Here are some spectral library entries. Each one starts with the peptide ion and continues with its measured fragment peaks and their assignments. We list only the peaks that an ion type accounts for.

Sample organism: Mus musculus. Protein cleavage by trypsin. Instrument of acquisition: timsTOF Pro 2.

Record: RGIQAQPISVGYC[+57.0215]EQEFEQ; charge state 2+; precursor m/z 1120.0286
-----
423.184=11.17 (y3)
455.271=7.52 (b4)
526.303=21.06 (b5)
654.366=100.00 (b6)
715.872=7.18 (b13 2+)
780.383=9.04 (b14 2+)
809.326=7.64 (y6)
864.506=40.57 (b8)
908.934=18.42 (b16 2+)
951.535=18.64 (b9)
969.367=7.41 (y7)
1038.472=6.12 (b18-NH3 2+)
1050.609=41.99 (b10)
1111.023=9.10 (parent-H2O 2+)
1111.506=6.18 (parent-NH3 2+)
1189.437=6.68 (y9)
1270.688=10.33 (b12)
1288.528=7.30 (y10)
1289.523=9.04 (y10 M+1)
1430.748=6.79 (b13)
1585.703=8.14 (y13)
-----
Est. probability: 99%